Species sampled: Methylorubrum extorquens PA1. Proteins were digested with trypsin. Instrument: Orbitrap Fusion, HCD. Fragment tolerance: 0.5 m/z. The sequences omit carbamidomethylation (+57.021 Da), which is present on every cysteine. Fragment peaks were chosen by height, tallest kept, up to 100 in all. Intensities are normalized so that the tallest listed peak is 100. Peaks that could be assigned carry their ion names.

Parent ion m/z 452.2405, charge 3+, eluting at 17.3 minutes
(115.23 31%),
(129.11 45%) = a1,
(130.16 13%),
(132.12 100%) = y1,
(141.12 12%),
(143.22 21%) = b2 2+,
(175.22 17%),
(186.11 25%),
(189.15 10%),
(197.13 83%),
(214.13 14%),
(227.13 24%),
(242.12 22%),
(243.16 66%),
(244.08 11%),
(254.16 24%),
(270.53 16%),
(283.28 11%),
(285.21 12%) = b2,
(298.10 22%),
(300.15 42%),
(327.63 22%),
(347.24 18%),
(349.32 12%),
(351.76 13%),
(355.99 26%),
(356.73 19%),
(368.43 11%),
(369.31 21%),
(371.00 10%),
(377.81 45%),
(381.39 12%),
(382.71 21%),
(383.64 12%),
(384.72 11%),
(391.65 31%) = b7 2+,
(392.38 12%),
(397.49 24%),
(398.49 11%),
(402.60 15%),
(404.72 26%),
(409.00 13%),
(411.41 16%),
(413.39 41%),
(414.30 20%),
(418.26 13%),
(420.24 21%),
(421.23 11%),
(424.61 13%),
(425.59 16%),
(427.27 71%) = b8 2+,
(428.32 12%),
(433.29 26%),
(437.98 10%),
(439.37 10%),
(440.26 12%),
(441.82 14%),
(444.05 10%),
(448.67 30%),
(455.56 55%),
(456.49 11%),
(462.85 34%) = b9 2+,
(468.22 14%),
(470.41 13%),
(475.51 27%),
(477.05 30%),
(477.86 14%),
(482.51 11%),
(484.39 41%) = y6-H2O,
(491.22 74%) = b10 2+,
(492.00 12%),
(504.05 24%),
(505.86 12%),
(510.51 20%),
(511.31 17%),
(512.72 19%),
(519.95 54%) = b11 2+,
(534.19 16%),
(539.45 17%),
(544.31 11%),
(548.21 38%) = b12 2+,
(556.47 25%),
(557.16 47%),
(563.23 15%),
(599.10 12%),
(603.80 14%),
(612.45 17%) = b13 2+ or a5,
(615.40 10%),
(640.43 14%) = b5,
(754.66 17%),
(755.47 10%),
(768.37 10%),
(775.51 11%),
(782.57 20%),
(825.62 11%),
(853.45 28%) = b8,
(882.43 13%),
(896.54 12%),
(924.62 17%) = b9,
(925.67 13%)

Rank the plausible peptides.
1) RKEPEAAAAGGGQI: 0.99

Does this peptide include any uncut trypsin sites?
The enzyme failed to cut after R1 and K2, giving a count of 2.

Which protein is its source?
CoA transferase subunit A (KEC54_16285, A0AAX3W9P9), residues 232 to 245 (other genes whose proteins hold it: 1).

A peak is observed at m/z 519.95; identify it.
The peak at m/z 519.95 is assigned to b11 2+, which represents the first 11 residues (RKEPEAAAAGG), charge 2+.